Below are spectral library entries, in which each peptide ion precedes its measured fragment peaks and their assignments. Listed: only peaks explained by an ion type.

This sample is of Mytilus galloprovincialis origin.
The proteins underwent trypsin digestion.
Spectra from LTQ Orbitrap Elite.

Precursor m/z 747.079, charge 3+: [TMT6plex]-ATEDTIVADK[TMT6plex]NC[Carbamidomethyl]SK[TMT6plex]
230.170,100 <intact tag>
273.213,14 <a1>
301.207,20 <b1>
376.275,14 <y1>
402.256,6 <b2>
463.309,9 <y2>
503.301,4 <a3>
531.298,7 <b3>
623.338,9 <y3>
646.325,48 <b4>
719.377,6 <y4-H2O>
720.361,4 <y4-NH3>
737.381,23 <y4>
832.461,6 <a6>
860.457,31 <b6>
959.522,17 <b7>
1030.559,8 <b8>
1094.637,7 <y5>
1145.592,20 <b9>
1209.660,11 <y6>
1280.703,22 <y7>
1379.777,11 <y8>
1492.838,5 <y9>
ID confidence: very strong

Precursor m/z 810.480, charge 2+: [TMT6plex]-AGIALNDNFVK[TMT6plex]
120.081,8 <immonium F>
230.078,5 <int. ND>
230.170,100 <intact tag>
273.212,19 <a1>
301.207,23 <b1>
330.234,6 <a2>
358.229,54 <b2>
376.276,59 <y1>
443.318,39 <a3>
471.312,58 <b3>
475.344,30 <y2>
491.188,4 <int. NDNF>
514.354,9 <a4>
542.350,72 <b4>
622.412,16 <y3>
627.439,9 <a5>
655.433,27 <b5>
719.430,4 <y4-NH3>
736.454,34 <y4>
769.476,18 <b6>
851.483,16 <y5>
884.503,53 <b7>
948.505,5 <y6-NH3>
965.526,24 <y6>
970.550,8 <a8>
981.520,5 <b8-NH3>
998.545,36 <b8>
1078.607,15 <y7>
1117.622,19 <a9>
1145.613,31 <b9>
1216.680,3 <a10>
1244.679,12 <b10>
1319.745,14 <y10>
ID confidence: very strong

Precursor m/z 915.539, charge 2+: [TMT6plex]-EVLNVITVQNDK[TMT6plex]
230.170,100 <intact tag>
331.218,25 <a1>
359.212,38 <b1>
376.275,31 <y1>
430.286,10 <a2>
458.281,26 <b2>
491.300,7 <y2>
571.363,27 <b3>
605.344,12 <y3>
685.405,58 <b4>
733.402,18 <y4>
756.483,17 <a5>
784.473,37 <b5>
832.471,17 <y5>
897.560,22 <b6>
933.517,17 <y6>
998.613,9 <b7>
1046.600,16 <y7>
ID confidence: very strong

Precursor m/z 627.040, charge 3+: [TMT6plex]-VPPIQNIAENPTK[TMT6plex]
101.071,17 <immonium Q>
230.170,100 <intact tag>
301.242,9 <a1>
329.239,50 <b1>
376.277,35 <y1>
426.291,12 <b2>
477.324,13 <y2>
550.295,11 <int. PPIQN>
574.378,51 <y3>
636.429,58 <b4>
688.418,20 <y4>
764.490,16 <b5>
878.524,36 <b6>
1097.605,29 <y8-H2O>
ID confidence: very strong